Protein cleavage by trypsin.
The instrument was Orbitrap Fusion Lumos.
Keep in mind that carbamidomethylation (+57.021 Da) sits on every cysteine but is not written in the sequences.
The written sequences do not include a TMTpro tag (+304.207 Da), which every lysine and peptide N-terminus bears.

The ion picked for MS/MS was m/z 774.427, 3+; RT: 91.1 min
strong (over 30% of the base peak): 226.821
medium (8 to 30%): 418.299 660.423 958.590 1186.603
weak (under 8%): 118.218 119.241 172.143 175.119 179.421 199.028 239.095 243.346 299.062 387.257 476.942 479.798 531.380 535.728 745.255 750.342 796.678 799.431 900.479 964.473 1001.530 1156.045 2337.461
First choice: LLELQGIANTTLEM[Oxidation]VAER
Certainty: high, 90%
Monoisotopic mass: 2320.2633 Da
Matched intensity: 36%
Stretches of unproven order: L4-G6, I7-T10, T11-L12, E13-E17
Identified fragments: 175.119 y1 | 418.299 b1 | 531.380 b2 | 660.423 b3 | 750.342 y6 | 799.431 y7-CH4SO | 900.479 y8-CH4SO | 958.590 b6 | 964.473 y8 | 1001.530 y9-CH4SO | 1186.603 y11-CH4SO